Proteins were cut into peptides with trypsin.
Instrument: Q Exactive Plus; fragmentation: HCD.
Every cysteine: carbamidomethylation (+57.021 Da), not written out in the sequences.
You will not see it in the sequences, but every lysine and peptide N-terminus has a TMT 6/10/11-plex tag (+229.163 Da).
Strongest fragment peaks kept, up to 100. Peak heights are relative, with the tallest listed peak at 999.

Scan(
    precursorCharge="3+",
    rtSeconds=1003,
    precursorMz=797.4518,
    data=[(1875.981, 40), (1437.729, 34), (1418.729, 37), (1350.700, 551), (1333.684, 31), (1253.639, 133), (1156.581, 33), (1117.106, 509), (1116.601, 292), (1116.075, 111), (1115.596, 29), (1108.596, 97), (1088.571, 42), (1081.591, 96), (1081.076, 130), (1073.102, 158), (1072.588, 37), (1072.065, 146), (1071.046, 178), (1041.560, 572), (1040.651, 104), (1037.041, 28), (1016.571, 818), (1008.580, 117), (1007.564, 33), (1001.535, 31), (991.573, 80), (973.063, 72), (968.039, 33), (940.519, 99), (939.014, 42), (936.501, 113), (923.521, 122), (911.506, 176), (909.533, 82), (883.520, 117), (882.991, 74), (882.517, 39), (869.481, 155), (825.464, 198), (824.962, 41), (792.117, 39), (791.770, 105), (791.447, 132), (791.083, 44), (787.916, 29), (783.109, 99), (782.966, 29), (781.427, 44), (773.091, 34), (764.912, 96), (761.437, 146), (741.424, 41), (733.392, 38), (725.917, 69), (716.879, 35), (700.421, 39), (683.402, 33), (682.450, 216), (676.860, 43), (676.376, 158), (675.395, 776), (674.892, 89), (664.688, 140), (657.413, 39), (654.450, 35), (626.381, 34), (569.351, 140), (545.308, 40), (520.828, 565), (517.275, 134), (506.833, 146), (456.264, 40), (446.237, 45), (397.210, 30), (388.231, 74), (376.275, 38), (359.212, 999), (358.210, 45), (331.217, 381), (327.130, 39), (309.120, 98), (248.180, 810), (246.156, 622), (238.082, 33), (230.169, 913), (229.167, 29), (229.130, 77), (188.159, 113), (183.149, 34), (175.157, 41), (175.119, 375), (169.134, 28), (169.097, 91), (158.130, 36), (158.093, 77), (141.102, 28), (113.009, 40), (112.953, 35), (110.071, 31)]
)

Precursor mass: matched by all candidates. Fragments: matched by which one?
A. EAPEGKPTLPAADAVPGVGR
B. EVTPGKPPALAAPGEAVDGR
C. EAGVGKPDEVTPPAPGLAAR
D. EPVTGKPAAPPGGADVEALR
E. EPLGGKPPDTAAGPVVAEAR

Pick E, EPLGGKPPDTAAGPVVAEAR. The number of matched b and y ions is 4 for A, 6 for B, 5 for C, 5 for D and 28 for E.

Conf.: 0.99
Peak labels: 359.212 b1+ | 230.169 tag ion | 1016.571 y19++ | 675.395 b9++ | 246.156 y2+ | 1041.560 y11+ | 520.828 b6++ | 1350.700 y14+ | 331.217 a1+ | 175.119 y1+ | 825.464 b13++ | 911.506 y17++ | 1073.102 b18++ | 869.481 y9+ | 761.437 b11++ | 569.351 b3+ | 1253.639 y13+ | 791.447 precursor-H2O+++ | 923.521 b15++ | 1008.580 b17++ | 791.770 precursor-NH3+++ | 1040.651 b6+ | 940.519 y10+ | 158.093 y1-NH3+ | 229.130 y2-NH3+ | 882.991 y16++ | 973.063 b16++ | 725.917 b10++ | 446.237 y4+ | 781.427 y8-NH3+ | 741.424 y7+ | 545.308 y5+ | 456.264 b2+ | 968.039 y18++ | 1156.581 y12+ | 1007.564 y19-H2O++ | 1333.684 y14-NH3+